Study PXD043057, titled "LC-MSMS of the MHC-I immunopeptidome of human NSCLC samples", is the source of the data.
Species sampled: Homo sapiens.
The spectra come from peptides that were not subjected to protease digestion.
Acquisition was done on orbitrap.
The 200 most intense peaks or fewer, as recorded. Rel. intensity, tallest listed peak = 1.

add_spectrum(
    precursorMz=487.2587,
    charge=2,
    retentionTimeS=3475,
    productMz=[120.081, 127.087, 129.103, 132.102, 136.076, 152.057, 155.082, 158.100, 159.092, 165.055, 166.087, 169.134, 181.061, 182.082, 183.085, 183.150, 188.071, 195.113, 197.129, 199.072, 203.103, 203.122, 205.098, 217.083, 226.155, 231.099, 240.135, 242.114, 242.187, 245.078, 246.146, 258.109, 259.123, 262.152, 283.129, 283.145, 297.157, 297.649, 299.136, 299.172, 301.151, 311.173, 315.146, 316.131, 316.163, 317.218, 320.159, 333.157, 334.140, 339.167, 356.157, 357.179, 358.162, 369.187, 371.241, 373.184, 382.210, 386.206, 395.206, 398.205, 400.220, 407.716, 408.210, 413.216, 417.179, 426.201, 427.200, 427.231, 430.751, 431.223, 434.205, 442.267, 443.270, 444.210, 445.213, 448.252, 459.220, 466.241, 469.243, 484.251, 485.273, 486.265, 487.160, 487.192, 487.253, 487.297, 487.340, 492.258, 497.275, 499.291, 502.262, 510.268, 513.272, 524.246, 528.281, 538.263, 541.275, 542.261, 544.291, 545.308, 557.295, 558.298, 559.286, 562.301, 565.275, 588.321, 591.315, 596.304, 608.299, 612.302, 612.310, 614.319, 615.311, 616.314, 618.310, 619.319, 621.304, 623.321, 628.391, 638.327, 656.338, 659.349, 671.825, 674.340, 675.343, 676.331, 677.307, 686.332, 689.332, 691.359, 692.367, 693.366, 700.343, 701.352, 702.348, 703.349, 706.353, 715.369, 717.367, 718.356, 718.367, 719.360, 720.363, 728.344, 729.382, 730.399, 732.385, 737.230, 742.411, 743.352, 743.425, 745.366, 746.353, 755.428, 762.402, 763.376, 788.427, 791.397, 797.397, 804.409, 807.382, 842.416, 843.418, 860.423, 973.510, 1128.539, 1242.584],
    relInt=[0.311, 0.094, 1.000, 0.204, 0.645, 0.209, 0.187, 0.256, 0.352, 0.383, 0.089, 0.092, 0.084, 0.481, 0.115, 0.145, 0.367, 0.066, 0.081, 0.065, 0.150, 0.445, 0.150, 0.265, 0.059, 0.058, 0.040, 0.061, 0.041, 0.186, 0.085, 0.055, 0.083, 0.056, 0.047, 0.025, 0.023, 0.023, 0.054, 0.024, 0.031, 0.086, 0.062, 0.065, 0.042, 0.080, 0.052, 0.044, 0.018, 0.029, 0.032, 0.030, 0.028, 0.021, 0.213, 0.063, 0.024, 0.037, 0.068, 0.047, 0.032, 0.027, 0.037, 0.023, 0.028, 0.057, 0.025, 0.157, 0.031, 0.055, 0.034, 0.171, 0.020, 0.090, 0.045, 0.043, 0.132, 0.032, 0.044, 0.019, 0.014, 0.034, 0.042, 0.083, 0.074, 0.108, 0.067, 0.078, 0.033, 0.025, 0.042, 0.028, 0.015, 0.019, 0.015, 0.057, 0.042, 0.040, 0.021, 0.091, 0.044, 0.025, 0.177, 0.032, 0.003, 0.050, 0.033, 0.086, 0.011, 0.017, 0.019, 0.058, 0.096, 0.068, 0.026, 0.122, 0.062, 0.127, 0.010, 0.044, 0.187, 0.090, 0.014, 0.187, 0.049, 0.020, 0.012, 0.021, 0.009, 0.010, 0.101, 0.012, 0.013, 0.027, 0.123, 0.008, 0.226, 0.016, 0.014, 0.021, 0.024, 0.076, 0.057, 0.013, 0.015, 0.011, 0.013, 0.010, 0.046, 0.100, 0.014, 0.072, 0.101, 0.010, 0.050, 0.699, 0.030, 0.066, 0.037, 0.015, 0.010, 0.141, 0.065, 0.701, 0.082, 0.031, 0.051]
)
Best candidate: LPGSGKTQW
Confidence: very strong
Mods: none
Chemical formula: C44H68N12O13
Calculated monoisotopic mass: 972.5029 Da
Precursor error: -0.0 ppm
Bond coverage: 8 of 8
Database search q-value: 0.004
Source protein: Heterogeneous nuclear ribonucleoprotein U-like protein 2 (HNRNPUL2, Q1KMD3)
Protein positions: 460-468
Organism: Homo sapiens
Interpreted peaks: 205.098 is y1, 333.157 is y2, 434.205 is y3, 562.301 is y4, 619.319 is y5, 706.353 is y6, 763.376 is y7, 860.423 is y8, 315.146 is y2-H2O, 316.131 is y2-NH3, 417.179 is y3-NH3, 544.291 is y4-H2O, 689.332 is y6-NH3, 745.366 is y7-H2O, 746.353 is y7-NH3, 373.184 is y7-H2O++, 842.416 is y8-H2O, 183.150 is a2, 973.510 is precursor, 242.114 is internal-PGS, 299.136 is internal-PGSG, 427.231 is internal-PGSGK, 528.281 is internal-PGSGKT, 159.092 is imm W, 843.418 is y8-H2O iso1